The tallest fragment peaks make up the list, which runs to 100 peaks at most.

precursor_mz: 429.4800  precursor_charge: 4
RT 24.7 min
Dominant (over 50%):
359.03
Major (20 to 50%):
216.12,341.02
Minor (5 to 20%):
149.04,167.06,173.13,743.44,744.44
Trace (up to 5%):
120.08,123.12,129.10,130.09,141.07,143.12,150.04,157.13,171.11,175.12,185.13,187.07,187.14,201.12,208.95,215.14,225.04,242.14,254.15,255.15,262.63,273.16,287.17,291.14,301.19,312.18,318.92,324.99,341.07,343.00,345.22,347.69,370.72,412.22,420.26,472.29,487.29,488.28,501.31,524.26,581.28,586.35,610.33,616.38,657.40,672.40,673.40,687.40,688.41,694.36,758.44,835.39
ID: ANQLHVSTGIIGPDHR (fairly confident, 90%)
Modifications: none; Elemental formula: C73H119N25O23; Error: -0.1 ppm; Explained intensity: 5%; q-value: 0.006; Order not shown by the fragments: A1-I10, P13-D14
Ion assignments: y1 at 175.12 | y2 at 312.18 | y4 at 524.26 | y4²⁺ at 262.63 | y5 at 581.28 | y5²⁺ at 291.14 | y6 at 694.36 | y6²⁺ at 347.69

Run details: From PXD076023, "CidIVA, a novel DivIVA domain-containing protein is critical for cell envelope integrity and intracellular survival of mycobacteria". Conditions of this sample: organism: Mycobacterium smegmatis; material: cell lysate immunoprecipitate; treatment: anti-FLAG pull-down; time: 12 h growth. Peptides were generated by digestion with trypsin. Acquired on orbitrap with HCD.